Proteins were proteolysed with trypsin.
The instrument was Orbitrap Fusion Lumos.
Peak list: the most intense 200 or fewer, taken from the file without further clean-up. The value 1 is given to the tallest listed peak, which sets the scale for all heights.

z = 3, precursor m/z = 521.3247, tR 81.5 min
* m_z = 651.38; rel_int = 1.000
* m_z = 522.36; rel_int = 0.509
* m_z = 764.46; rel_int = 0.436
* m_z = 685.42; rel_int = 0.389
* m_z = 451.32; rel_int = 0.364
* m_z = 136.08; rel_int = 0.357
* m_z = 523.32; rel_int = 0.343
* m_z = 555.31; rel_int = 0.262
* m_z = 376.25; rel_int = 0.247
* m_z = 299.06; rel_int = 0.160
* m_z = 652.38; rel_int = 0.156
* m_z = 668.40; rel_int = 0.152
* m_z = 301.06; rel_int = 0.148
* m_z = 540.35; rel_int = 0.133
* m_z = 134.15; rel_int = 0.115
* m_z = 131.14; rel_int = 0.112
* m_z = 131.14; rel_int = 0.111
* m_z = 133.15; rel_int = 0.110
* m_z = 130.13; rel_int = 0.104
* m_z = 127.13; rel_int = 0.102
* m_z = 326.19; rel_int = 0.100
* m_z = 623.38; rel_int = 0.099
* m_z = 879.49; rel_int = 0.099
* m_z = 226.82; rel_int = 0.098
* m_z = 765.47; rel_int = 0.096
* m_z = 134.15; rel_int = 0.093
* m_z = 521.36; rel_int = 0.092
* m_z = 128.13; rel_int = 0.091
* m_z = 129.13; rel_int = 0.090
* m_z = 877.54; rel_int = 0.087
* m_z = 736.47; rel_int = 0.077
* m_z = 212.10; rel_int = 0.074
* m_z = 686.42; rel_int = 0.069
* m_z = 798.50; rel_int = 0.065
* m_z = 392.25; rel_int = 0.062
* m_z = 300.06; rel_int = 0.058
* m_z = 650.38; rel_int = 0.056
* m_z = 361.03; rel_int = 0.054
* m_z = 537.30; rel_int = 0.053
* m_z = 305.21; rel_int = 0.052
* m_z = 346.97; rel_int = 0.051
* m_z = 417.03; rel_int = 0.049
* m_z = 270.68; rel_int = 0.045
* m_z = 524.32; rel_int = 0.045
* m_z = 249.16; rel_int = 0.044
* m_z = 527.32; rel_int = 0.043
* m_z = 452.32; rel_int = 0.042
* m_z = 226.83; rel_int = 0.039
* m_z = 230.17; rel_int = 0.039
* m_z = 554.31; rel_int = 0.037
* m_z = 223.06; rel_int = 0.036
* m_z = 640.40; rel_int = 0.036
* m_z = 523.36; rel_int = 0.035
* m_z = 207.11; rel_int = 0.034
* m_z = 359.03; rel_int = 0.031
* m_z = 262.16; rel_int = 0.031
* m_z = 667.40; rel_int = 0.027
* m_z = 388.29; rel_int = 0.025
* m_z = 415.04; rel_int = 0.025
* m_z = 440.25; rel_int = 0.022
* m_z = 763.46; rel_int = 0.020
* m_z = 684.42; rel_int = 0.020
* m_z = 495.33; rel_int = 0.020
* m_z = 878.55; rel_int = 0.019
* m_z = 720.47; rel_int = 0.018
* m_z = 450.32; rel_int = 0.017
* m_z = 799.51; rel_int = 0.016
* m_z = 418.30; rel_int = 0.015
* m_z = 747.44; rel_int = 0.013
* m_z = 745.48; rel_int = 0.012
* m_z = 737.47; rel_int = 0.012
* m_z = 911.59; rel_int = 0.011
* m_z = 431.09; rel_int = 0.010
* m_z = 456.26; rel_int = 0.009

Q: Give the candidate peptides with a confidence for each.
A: (tmtpro)-AFQILYAK(tmtpro) (confidence 0.99)

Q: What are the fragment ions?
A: tag reporter at 127.13 | tag reporter at 128.13 | tag reporter at 129.13 | tag reporter at 130.13 | tag reporter at 131.14 | tag reporter at 131.14 | tag reporter at 133.15 | tag reporter at 134.15 | tag reporter at 134.15 | Imm-Y at 136.08 | intact tag at 305.21 | b(1) at 376.25 | y(1) at 451.32 | y(1) isotope at 452.32 | a(2) at 495.33 | b(2) at 523.32 | b(2) isotope at 524.32 | a(3) at 623.38 | b(3) at 651.38 | b(3) isotope at 652.38 | y(3)-NH3 at 668.40 | y(3) at 685.42 | y(3) isotope at 686.42 | a(4) at 736.47 | a(4) isotope at 737.47 | b(4)-NH3 at 747.44 | b(4) at 764.46 | b(4) isotope at 765.47 | y(4) at 798.50 | y(4) isotope at 799.51 | b(5) at 877.54 | b(5) isotope at 878.55 | y(5) at 911.59

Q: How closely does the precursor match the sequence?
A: Calculated m/z 521.3248 implies an error of -0.1 ppm.

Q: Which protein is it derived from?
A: Peptide chain release factor 1 (prfA, Q6MRK9), residues 268 to 275.

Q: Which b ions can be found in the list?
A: b1, b2, b3, b4 and b5.